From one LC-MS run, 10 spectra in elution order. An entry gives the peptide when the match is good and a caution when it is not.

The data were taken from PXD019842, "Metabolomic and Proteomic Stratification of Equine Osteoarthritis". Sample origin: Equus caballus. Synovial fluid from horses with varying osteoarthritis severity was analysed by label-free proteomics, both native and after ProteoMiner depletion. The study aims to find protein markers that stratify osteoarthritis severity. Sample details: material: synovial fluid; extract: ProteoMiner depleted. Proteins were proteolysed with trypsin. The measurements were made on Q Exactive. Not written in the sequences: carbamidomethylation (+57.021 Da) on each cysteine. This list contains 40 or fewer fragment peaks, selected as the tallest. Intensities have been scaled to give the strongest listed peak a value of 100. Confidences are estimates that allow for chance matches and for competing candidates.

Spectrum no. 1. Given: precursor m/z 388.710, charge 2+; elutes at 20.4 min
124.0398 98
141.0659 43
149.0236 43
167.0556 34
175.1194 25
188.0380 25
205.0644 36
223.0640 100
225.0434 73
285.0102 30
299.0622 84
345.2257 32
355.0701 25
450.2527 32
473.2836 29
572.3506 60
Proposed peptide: GM[Oxidation]VQAVR
Posterior probability: 99%
Modified residues: oxidation on M2
Matched intensity: 29%
Peak identities:
175.1194,y1
345.2257,y3
473.2836,y4
572.3506,y5
205.0644,b2
141.0659,b2-CH4SO

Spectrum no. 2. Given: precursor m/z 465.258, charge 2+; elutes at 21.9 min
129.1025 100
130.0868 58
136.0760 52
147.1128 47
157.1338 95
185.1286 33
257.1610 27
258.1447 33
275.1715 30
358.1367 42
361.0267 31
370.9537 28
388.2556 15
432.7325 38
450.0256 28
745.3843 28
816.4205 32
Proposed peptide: LANDQIQK
Posterior probability: 95%
Modified residues: none
Matched intensity: 75%
Peak identities:
147.1128,y1
275.1715,y2
388.2556,y3
745.3843,y6
816.4205,y7
185.1286,b2
129.1025,y1-H2O
130.0868,y1-NH3
257.1610,y2-H2O
258.1447,y2-NH3
157.1338,a2
358.1367,int NDQ

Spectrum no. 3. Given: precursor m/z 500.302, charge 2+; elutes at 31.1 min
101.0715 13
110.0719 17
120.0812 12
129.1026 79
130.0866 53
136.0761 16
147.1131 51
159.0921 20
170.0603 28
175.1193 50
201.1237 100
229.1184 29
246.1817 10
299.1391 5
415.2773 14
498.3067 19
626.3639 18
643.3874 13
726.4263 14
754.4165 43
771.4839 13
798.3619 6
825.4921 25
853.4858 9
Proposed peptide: DLLRQQVK
Posterior probability: 99%
Modified residues: none
Matched intensity: 72%
Peak identities:
147.1131,y1
246.1817,y2
771.4839,y6
229.1184,b2
498.3067,b4
626.3639,b5
754.4165,b6
853.4858,b7
129.1026,y1-H2O
130.0866,y1-NH3
201.1237,a2
726.4263,a6
825.4921,a7
101.0715,imm(Q)

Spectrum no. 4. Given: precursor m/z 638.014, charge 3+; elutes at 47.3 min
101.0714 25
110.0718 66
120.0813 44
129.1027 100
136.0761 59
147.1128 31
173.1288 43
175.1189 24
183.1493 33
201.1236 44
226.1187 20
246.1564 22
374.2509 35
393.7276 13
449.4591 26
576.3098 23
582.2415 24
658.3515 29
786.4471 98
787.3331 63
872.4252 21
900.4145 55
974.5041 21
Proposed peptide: RDENSGQLLLPLSDARK
Posterior probability: 90%
Modified residues: none
Matched intensity: 50%
Peak identities:
147.1128,y1
374.2509,y3
576.3098,y5
786.4471,y7
393.7276,y7²⁺
787.3331,b7
900.4145,b8
129.1027,y1-H2O
872.4252,a8
101.0714,imm(Q)

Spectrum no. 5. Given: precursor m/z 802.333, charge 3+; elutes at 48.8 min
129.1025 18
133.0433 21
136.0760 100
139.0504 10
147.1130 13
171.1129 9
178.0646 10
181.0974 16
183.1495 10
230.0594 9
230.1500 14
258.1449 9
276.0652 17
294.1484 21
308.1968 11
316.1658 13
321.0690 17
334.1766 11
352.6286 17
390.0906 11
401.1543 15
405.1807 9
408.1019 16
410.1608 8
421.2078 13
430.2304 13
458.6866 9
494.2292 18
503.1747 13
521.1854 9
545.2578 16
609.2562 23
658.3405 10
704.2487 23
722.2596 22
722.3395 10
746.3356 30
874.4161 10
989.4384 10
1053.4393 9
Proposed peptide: CCSINSPPLYCDSEIDAEM[Oxidation]K
Posterior probability: 99%
Modified residues: oxidation on M19
Matched intensity: 71%
Peak identities:
147.1130,y1
294.1484,y2
494.2292,y4
609.2562,y5
722.3395,y6
1053.4393,y9
321.0690,b2
408.1019,b3
521.1854,b4
722.2596,b6
129.1025,y1-H2O
230.1500,y2-CH4SO
405.1807,y3-H2O
430.2304,y4-CH4SO
545.2578,y5-CH4SO
658.3405,y6-CH4SO
874.4161,y8-CH4SO
989.4384,y9-CH4SO
390.0906,b3-H2O
503.1747,b4-H2O
704.2487,b6-H2O
133.0433,a1
276.0652,int CD
308.1968,int PPL
136.0760,imm(Y)

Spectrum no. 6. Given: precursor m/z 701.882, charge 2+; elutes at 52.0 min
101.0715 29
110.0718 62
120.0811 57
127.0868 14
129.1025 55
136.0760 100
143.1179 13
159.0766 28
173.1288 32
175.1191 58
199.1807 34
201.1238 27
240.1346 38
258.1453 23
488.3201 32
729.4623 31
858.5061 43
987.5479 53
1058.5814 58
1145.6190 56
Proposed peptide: GSLSAEEQLSLIR
Posterior probability: 99%
Modified residues: none
Matched intensity: 60%
Peak identities:
175.1191,y1
488.3201,y4
729.4623,y6
858.5061,y7
987.5479,y8
1058.5814,y9
1145.6190,y10
258.1453,b3
240.1346,b3-H2O
159.0766,int SA
173.1288,int SL-CO
201.1238,int SL
101.0715,imm(Q)

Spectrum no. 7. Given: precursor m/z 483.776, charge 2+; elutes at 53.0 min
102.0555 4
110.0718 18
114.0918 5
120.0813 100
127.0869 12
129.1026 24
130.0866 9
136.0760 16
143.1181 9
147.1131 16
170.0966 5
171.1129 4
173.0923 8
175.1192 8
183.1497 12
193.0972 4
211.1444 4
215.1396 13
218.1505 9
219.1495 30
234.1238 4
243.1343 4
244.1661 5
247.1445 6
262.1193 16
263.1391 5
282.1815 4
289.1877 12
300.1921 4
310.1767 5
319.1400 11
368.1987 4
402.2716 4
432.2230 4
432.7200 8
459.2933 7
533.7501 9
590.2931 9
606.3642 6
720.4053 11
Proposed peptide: VFNFGLAAK
Posterior probability: 99%
Modified residues: none
Matched intensity: 63%
Peak identities:
147.1131,y1
218.1505,y2
289.1877,y3
402.2716,y4
459.2933,y5
606.3642,y6
720.4053,y7
247.1445,b2
129.1026,y1-H2O
130.0866,y1-NH3
219.1495,a2
143.1181,int GL-CO
171.1129,int GL
234.1238,int FN-CO
262.1193,int FN
319.1400,int NFG
432.2230,int NFGL
120.0813,imm(F)

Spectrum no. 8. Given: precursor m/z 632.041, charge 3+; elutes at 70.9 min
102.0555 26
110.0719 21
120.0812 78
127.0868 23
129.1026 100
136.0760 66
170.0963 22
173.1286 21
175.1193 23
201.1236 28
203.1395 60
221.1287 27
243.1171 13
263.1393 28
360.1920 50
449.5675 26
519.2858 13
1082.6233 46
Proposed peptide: no reliable match

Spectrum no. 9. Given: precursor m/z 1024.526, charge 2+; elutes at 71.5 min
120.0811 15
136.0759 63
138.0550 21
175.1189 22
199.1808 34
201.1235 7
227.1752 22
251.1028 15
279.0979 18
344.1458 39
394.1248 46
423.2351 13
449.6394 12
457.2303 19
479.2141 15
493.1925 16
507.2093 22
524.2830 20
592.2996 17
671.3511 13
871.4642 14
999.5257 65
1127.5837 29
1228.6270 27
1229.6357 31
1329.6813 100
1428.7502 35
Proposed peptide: no reliable match

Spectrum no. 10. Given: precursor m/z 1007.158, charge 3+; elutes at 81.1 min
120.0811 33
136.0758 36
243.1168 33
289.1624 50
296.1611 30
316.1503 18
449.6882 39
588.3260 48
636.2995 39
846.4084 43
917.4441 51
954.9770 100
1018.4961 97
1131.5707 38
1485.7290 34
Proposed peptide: SDLFQEDLYPPTAGPDAALTAEEWLGGR
Posterior probability: 90%
Modified residues: none
Matched intensity: 84%
Peak identities:
289.1624,y3
588.3260,y5
846.4084,y7
917.4441,y8
1018.4961,y9
1131.5707,y10
1485.7290,y14
954.9770,y19²⁺
316.1503,b3
296.1611,int PPT
120.0811,imm(F)
136.0758,imm(Y)